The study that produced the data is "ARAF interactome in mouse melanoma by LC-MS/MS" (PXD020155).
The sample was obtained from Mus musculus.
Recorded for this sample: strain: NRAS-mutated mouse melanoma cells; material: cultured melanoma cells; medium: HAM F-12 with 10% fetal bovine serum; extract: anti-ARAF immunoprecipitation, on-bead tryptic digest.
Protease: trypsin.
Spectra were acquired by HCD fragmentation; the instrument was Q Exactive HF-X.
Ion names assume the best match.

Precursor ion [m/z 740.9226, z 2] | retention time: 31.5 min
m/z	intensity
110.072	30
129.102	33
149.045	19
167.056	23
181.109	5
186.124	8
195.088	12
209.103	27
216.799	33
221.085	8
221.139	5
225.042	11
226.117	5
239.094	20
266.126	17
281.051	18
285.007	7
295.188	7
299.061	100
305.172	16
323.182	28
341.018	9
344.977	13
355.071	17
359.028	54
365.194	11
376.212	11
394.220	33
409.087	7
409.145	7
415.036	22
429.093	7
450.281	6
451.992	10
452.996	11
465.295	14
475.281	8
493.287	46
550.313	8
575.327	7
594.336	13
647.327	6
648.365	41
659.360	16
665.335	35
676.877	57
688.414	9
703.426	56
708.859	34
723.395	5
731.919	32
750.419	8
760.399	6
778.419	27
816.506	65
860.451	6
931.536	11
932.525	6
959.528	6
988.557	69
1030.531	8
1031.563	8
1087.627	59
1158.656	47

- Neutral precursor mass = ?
  Using (m/z − 1.00728) × 2, the mass is 1479.831 Da.

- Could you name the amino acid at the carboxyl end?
  It is lysine (K).

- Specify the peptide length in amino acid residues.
  Residues: 14.

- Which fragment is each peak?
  {"y3 +RFK": 450.281, "y6 +PGV": 703.426, "y7 +I": 816.506, "y8 +D": 931.536, "y9 +G": 988.557, "y10 +V": 1087.627, "y11 +A": 1158.656, "y12(2+) +H": 648.365, "y13(2+) +G": 676.877, "b2 +KG": 186.124, "b3 +H": 323.182, "b4 +A": 394.220, "b5 +V": 493.287, "b6 +G": 550.313, "b7 +D": 665.335, "b8 +I": 778.419, "b11 +PGV": 1031.563, "b12(2+) +R": 594.336, "y1-H2O": 129.102, "b3-H2O": 305.172, "b4-H2O": 376.212, "b5-H2O": 475.281, "b7-H2O": 647.327, "b13-NH3(2+)": 659.360, "a3": 295.188, "a5": 465.295, "precursor-H2O(2+)": 731.919, "internal-HA-CO": 181.109, "internal-GH": 195.088, "internal-HA": 209.103, "internal-GHA": 266.126, "internal-GHAV": 365.194, "H immonium": 110.072}

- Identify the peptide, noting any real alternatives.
  1. KGHAVGDIPGVRFK - near certain

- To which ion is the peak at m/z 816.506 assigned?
  The ion observed at m/z 816.506 is y7. It represents the last 7 residues (IPGVRFK), charge 1+.

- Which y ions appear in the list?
  y3, y6, y7, y8, y9, y10, y11, y12 and y13.

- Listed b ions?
  b2, b3, b4, b5, b6, b7, b8, b11 and b12.